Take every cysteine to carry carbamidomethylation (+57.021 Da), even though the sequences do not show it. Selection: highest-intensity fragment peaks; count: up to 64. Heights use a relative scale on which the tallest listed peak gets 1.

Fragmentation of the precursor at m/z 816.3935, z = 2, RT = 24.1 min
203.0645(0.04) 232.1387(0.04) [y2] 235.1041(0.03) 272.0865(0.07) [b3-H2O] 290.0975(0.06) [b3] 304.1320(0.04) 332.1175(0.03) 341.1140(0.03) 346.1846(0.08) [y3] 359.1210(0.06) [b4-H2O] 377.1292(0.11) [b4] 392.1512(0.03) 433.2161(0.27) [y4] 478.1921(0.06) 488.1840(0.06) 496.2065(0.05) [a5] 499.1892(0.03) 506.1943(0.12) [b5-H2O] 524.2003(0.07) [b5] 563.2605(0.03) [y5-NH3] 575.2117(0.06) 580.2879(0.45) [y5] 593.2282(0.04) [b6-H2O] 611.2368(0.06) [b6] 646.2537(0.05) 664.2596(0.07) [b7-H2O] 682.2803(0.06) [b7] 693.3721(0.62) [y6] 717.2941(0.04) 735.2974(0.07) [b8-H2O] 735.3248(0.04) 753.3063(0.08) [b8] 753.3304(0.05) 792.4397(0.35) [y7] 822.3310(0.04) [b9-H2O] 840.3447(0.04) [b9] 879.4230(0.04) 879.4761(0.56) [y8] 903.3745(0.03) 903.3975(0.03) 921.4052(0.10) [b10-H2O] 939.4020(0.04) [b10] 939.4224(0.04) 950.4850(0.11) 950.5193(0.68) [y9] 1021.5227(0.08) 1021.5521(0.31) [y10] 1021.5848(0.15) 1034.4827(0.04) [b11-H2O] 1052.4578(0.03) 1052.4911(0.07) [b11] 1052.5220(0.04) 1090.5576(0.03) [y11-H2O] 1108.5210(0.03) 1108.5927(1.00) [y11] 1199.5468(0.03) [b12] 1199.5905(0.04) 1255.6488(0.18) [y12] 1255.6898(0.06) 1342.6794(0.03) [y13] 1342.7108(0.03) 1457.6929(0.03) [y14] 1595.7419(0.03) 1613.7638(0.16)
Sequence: SSDSFSAASVIFSNGR
Probability: 0.99
Other contenders: none close
Calculated monoisotopic mass: 1630.7587 Da | Precursor error: +8.4 ppm | Backbone bonds with an ion: 13 of 15 | Order not fixed by the main ion series: G15-R16

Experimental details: The analysed material came from Rattus rattus. Experimental condition: extract: purified megalin with co-purified proteins. Proteolytic enzyme: trypsin. Instrument = TripleTOF 5600.